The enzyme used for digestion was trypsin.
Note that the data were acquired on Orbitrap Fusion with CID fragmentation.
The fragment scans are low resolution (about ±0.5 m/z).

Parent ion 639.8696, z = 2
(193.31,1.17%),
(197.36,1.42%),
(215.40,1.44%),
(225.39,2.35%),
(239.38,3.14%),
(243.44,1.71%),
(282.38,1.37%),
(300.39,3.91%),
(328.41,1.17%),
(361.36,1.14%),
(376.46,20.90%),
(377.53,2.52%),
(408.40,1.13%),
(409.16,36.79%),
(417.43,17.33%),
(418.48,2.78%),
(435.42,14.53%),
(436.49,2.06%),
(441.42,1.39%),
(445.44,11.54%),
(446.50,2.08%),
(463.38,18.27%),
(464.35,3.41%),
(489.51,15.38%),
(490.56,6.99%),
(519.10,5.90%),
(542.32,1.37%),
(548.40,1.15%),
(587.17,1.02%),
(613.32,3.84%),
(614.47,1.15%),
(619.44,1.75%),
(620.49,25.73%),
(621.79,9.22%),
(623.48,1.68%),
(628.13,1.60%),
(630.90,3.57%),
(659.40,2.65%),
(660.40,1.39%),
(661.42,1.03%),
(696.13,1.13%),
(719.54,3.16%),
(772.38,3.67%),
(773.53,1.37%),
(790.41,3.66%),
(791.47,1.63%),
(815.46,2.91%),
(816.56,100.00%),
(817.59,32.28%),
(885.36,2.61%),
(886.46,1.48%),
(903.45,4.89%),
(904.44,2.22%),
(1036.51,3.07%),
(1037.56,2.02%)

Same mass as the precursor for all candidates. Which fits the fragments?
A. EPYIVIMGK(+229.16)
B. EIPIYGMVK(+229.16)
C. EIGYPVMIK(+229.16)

C - EIGYPVMIK(+229.16).

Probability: 99%
Fragment matches: 225.39 -> b2-H2O; 300.39 -> b3; 376.46 -> y1; 377.53 -> y1 isotope; 409.16 -> y5 2+; 435.42 -> a4; 445.44 -> b4-H2O; 446.50 -> b4-H2O isotope; 463.38 -> b4; 464.35 -> b4 isotope; 489.51 -> y2; 519.10 -> y7 2+; 620.49 -> y3; 630.90 -> prec-H2O 2+; 659.40 -> b6; 660.40 -> b6 isotope; 719.54 -> y4; 772.38 -> b7-H2O; 773.53 -> b7-H2O isotope; 790.41 -> b7; 791.47 -> b7 isotope; 816.56 -> y5; 817.59 -> y5 isotope; 903.45 -> b8; 904.44 -> b8 isotope; 1036.51 -> y7; 1037.56 -> y7 isotope